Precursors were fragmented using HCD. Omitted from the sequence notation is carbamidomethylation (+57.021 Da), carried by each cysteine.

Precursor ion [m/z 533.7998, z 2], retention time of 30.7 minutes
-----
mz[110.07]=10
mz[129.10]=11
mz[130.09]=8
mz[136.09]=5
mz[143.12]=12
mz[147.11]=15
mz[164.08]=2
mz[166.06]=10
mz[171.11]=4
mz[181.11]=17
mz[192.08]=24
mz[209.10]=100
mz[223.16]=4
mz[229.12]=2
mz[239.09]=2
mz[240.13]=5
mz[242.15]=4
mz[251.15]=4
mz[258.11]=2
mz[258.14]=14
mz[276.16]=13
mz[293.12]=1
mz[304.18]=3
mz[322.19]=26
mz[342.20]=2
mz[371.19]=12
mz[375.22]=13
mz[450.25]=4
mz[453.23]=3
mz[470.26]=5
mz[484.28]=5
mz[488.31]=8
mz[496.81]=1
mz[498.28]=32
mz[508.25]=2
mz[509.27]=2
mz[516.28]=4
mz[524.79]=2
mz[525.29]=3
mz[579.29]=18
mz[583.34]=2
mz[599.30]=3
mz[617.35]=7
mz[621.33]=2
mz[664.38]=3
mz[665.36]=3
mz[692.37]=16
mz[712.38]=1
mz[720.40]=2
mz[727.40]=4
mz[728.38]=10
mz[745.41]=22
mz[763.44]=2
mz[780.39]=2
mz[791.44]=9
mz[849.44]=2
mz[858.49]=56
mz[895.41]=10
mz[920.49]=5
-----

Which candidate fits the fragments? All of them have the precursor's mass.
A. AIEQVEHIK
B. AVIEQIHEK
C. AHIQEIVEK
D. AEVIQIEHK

AHIQEIVEK, choice C.

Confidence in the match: high
Fragment assignments:
| m/z | ion |
|---|---|
| 110.07 | H immonium |
| 129.10 | y1-H2O |
| 130.09 | y1-NH3 |
| 147.11 | y1 |
| 181.11 | a2 |
| 209.10 | b2 |
| 223.16 | internal-HI-CO |
| 229.12 | internal-VE |
| 242.15 | internal-IQ |
| 251.15 | internal-HI |
| 258.11 | internal-QE |
| 258.14 | y2-H2O |
| 276.16 | y2 |
| 304.18 | b3-H2O |
| 322.19 | b3 |
| 342.20 | internal-EIV |
| 371.19 | internal-IQE |
| 375.22 | y3 |
| 450.25 | b4 |
| 470.26 | internal-QEIV |
| 484.28 | internal-IQEI |
| 488.31 | y4 |
| 498.28 | y8++ |
| 508.25 | internal-HIQE |
| 524.79 | precursor-H2O++ |
| 525.29 | precursor-NH3++ |
| 579.29 | b5 |
| 617.35 | y5 |
| 664.38 | a6 |
| 692.37 | b6 |
| 727.40 | y6-H2O |
| 728.38 | y6-NH3 |
| 745.41 | y6 |
| 791.44 | b7 |
| 858.49 | y7 |
| 920.49 | b8 |